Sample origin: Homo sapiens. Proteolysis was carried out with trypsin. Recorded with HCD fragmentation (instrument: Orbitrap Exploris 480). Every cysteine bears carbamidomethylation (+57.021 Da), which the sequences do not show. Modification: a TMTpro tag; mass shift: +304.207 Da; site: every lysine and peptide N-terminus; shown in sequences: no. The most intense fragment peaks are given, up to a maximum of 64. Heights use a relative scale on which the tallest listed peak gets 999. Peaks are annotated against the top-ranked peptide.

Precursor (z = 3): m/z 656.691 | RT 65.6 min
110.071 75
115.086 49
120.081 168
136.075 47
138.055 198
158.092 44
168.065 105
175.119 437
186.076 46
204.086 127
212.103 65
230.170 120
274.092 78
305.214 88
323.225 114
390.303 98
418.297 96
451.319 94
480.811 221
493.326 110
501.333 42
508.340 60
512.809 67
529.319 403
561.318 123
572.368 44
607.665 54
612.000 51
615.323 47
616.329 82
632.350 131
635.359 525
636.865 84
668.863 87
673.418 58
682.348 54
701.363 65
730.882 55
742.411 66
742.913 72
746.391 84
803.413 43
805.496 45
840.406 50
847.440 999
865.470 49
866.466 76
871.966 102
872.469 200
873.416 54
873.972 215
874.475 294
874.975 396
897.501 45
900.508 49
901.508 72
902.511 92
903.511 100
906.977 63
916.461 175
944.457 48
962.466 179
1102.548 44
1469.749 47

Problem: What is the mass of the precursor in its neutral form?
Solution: 1967.051 Da, obtained as 3 × (m/z − 1.00728).

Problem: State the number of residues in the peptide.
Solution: A total of 14 residues.

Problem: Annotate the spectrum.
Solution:
m/z 175.119: y1
m/z 632.350: y5
m/z 746.391: y6
m/z 847.440: y7
m/z 962.466: y8
m/z 616.329: y10++
m/z 418.297: b1
m/z 561.318: b7++
m/z 668.863: b9++
m/z 158.092: y1-NH3
m/z 615.323: y5-NH3
m/z 944.457: y8-H2O
m/z 501.333: b2-CH4SO
m/z 572.368: b3-CH4SO
m/z 673.418: b4-CH4SO
m/z 390.303: a1
m/z 635.359: p-CH4SO+++
m/z 120.081: F immonium
m/z 305.214: tag ion

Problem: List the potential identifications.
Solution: LM[Oxidation]ATLRN[Deamidated]TNPNFVR
ID confidence: 99%
Also possible: none

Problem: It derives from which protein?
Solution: Myosin-10 (MYH10, P35580), residues 664 to 677; number of other genes with the same peptide: 1.

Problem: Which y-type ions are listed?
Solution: y1, y5, y6, y7, y8 and y10.

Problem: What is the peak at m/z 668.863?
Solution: m/z: 668.863 | Ion: b9++ | Description: the first 9 residues (LMATLRNTN), charge 2+